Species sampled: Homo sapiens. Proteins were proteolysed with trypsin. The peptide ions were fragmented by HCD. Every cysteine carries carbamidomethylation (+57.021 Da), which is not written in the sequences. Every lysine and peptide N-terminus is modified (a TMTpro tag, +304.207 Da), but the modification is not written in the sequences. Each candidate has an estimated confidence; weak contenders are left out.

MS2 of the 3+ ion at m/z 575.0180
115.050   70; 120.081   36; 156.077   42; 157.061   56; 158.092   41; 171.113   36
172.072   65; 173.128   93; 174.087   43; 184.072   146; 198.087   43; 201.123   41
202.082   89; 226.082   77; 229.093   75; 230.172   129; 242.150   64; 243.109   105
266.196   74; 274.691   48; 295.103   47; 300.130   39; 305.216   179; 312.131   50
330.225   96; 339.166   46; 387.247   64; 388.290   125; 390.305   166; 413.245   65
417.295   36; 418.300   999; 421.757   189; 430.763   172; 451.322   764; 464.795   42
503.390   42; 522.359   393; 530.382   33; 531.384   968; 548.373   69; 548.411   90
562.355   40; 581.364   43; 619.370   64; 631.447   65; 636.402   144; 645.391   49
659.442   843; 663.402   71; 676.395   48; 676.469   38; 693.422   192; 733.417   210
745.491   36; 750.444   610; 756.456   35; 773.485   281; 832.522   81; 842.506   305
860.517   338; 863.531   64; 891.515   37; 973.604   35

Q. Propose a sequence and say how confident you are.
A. ILQNSLGGNAK (secure, 99%)

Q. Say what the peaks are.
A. 115.050: internal-GG; 171.113: internal-LG; 172.072: internal-GN; 173.128: internal-SL-CO; 174.087: internal-NS-CO; 184.072: internal-NS-H2O; 201.123: internal-SL; 202.082: internal-NS; 229.093: internal-GGN; 242.150: internal-LQ; 243.109: internal-QN; 300.130: internal-GGNA; 305.216: whole tag; 390.305: a1; 418.300: b1; 451.322: y1; 503.390: a2; 522.359: y2; 531.384: b2; 619.370: y3-NH3; 631.447: a3; 636.402: y3; 659.442: b3; 676.395: y4-NH3; 693.422: y4; 733.417: y5-NH3; 745.491: a4; 750.444: y5; 756.456: b4-NH3; 773.485: b4; 832.522: a5; 842.506: b5-H2O; 860.517: b5; 863.531: y6; 973.604: b6

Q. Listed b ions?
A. b1, b2, b3, b4, b5 and b6.

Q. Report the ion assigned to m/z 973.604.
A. Assignment for m/z 973.604: b6, i.e. the first 6 residues (ILQNSL), charge 1+.